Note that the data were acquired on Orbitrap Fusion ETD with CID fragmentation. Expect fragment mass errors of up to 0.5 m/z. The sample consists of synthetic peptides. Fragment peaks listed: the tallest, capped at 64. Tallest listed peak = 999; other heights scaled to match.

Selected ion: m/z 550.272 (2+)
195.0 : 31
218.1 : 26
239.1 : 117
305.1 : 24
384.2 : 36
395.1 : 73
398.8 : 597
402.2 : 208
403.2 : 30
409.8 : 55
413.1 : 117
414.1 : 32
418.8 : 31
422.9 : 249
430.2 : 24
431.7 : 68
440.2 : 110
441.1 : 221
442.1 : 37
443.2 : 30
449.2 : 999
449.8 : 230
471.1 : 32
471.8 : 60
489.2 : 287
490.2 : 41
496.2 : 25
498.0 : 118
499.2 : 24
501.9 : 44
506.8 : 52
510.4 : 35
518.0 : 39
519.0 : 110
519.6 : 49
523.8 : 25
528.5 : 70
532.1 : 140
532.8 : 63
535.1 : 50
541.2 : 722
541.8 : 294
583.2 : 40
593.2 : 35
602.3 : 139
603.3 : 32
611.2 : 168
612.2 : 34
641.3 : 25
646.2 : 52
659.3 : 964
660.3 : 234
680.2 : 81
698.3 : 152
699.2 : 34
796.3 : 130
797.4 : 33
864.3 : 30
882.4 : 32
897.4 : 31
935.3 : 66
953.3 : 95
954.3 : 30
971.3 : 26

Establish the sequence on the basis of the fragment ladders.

Precursor m/z = 550.272, charge = 2+, neutral mass = 1098.529 Da.

y ions read from the C-terminal end; the starting point is water plus a proton (19.018):
y2 218.1: +199.1 = possibly A + K/Q
y3 305.1: +87.0 = S
y4 402.2: +97.1 = P
y5 489.2: +87.0 = S
y6 602.3: +113.1 = L/I
y7 659.3: +57.0 = G
y8 796.3: +137.0 = H
y9 897.4: +101.1 = T
Spacing between the final y ion and MH+: 202.1 = possibly A + M, or D + S, or T + T

b series from the N-terminal end, starting value H+ (1.007):
b? 441.1: +440.1 = a gap (residues unknown)
b? 611.2: +170.1 = possibly A + V, or G + L/I
b? 698.3: +87.1 = S
b? 882.4: +184.1 = possibly A + L/I, or P + S
b? 953.3: +70.9 = A
From the last b ion up to MH+ less water: 128.2 = K/Q

Reading, N- to C-terminus: [202.1 Da]THGLSPSA(K/Q) (unresolved stretches are given as masses). Leu and Ile weigh the same, so both are written L.

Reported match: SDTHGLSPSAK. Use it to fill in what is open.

202.1 Da is SD, whose residues add up to 202.059.
Its calculated mass is 1098.531 Da, and the precursor gives 1098.529.

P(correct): 99%
What each peak is: y2 (218.1), y3 (305.1), y4 (402.2), y5 (489.2), y6 (602.3), y7 (659.3), y8 (796.3), y8²⁺ (398.8), y9 (897.4), y9²⁺ (449.2), y10²⁺ (506.8), b4 (441.1), b6 (611.2), b7 (698.3), b9 (882.4), b10 (953.3), y4-H2O (384.2), y5-H2O (471.1), y7-H2O (641.3), y9-H2O²⁺ (440.2), b6-H2O (593.2), b7-H2O (680.2), b9-H2O (864.3), b10-H2O (935.3), a4 (413.1), a6 (583.2), b5 or y10-H2O²⁺ (498.0), precursor-H2O²⁺ (541.2), y4 isotope (403.2), b4 isotope (442.1), y5 isotope (490.2), y6 isotope (603.3), b6 isotope (612.2), y7 isotope (660.3), b7 isotope (699.2), y8 isotope (797.4), b10 isotope (954.3)